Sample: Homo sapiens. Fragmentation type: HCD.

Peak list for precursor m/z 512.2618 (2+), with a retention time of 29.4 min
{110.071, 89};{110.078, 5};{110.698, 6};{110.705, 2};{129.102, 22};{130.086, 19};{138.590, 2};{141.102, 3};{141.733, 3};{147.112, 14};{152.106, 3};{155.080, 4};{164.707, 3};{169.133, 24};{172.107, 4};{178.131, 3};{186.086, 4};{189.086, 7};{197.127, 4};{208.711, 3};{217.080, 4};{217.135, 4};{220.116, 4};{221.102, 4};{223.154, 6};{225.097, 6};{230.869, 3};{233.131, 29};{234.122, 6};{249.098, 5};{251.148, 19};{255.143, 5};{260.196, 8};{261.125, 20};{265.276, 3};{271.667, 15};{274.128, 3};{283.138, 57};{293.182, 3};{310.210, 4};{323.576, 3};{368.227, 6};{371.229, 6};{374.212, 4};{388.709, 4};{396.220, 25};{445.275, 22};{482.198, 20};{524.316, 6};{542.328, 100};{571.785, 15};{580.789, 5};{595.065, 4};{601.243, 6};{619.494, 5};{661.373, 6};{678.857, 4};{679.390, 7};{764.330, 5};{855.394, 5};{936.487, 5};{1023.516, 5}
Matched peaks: 147.112 y1 +K, 260.196 y2 +L, 445.275 y4 +GQ, 542.328 y5 +P, 271.667 y5^2, 679.390 y6 +H, 936.487 y8 +EQ, 217.080 b2 +SE, 482.198 b4 +QH, 764.330 b7 +PGQ, 129.102 y1-H2O, 130.086 y1-NH3, 371.229 y3-NH3, 189.086 a2, 1023.516 prec, 155.080 internal-PG, 186.086 internal-GQ, 283.138 internal-PGQ, 396.220 internal-PGQL, 110.071 immonium H
Top hit: SEQHPGQLK
P(correct): 99%
Mods: none
Formula: C43H70N14O15
Calculated mass: 1022.5145 Da
Intensity explained: 62%
Cleavages seen: 7 of 8
Source protein: Pyrroline-5-carboxylate reductase 1, mitochondrial (PYCR1, P32322)
Position in protein: 220-228
Species: Homo sapiens
Precursor neutral mass: 1022.509 Da
Order not fixed by the main ion series: G6-Q7